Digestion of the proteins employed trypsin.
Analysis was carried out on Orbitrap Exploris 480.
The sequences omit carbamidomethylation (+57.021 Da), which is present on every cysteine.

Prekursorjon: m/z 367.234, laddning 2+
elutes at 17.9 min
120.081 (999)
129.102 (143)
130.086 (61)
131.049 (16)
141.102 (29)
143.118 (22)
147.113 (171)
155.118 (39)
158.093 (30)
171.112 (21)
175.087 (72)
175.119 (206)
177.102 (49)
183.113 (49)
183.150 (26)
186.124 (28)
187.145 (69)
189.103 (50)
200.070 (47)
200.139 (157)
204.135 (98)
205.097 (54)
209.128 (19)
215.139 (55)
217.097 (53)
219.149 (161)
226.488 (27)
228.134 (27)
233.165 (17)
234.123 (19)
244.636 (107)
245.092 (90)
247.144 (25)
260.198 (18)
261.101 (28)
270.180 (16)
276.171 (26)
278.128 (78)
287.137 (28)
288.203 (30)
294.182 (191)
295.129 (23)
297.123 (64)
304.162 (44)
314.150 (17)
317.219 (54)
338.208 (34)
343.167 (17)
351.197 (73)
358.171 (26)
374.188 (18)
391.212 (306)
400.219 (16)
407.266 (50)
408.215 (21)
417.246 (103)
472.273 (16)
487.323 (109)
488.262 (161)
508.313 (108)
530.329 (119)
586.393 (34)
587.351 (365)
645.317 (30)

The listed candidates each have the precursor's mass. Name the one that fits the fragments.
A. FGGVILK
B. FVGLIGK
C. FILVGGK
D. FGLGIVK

FVGLIGK, choice B.

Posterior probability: 98%
Annotation:
120.081  imm(F)
129.102  y1-H2O
130.086  y1-NH3
143.118  internal-GL-CO
147.113  y1
171.112  internal-GL
186.124  y2-H2O
204.135  y2
219.149  a2
247.144  b2
270.180  internal-VGL
276.171  a3
304.162  b3
317.219  y3
417.246  b4
487.323  y5
530.329  b5
586.393  y6
587.351  b6